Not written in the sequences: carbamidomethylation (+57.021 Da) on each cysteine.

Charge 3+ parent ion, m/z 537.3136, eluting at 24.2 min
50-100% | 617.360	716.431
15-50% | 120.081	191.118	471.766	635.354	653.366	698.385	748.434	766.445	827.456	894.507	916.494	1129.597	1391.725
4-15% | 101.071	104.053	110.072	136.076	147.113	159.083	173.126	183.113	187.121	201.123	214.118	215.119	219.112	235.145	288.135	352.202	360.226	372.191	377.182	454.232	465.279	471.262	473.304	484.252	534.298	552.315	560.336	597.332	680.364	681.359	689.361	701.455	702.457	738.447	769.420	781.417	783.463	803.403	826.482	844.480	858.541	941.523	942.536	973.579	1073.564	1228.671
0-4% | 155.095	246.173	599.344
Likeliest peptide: ITHLSTLQVGSLNVK
Confidence in the match: 99%
Mods: none
Formula: C71H124N20O22
Error: -0.6 ppm
Explained intensity: 53%
Bonds covered: 11 of 14
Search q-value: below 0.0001
Species: Homo sapiens
Precursor neutral mass: 1608.919 Da
Order not fixed by the main ion series: I1-H3, N13-V14
Peak assignments: 617.360 -> y6, 716.431 -> y7, 635.354 -> b6-H2O, 827.456 -> y8-NH3, 653.366 -> b6, 894.507 -> b8, 766.445 -> b7, 748.434 -> b7-H2O, 844.480 -> y8, 560.336 -> y5, 101.071 -> immonium Q, 352.202 -> b3, 360.226 -> y3, 465.279 -> b4, 372.191 -> internal QVGS, 473.304 -> y4, 826.482 -> y8-H2O, 552.315 -> b5, 147.113 -> y1, 110.072 -> immonium H, 183.113 -> internal LS-H2O, 738.447 -> a7, 201.123 -> internal LS, 534.298 -> b5-H2O, 214.118 -> internal NV, 599.344 -> y6-H2O

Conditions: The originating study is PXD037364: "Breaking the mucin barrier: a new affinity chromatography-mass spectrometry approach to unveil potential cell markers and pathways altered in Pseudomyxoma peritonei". Organisms in this study: Homo sapiens and Trypanosoma cruzi cruzi. The digesting enzyme was trypsin. The experiment used TripleTOF 6600 as its mass spectrometer.